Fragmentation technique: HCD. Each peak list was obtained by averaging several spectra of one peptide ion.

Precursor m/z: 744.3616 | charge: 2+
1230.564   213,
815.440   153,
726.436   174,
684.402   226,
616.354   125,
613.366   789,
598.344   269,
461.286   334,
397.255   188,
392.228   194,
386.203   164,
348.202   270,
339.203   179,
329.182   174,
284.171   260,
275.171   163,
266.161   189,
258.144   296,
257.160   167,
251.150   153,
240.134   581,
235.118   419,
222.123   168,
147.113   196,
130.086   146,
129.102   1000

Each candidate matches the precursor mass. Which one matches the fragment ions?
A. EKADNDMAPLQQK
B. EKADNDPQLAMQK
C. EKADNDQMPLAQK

Choice A (EKADNDMAPLQQK). The counts of b and y ions that match are 8 for A, 6 for B and 6 for C.

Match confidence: 0.99
Fragment matches: {"y1": 147.113, "y2": 275.171, "y5": 613.366, "y6": 684.402, "y7": 815.440, "y11": 1230.564, "b2": 258.144, "b3": 329.182, "y1-H2O": 129.102, "y1-NH3": 130.086, "y2-H2O": 257.160, "y3-NH3": 386.203, "b2-H2O": 240.134, "int. PLQ": 339.203}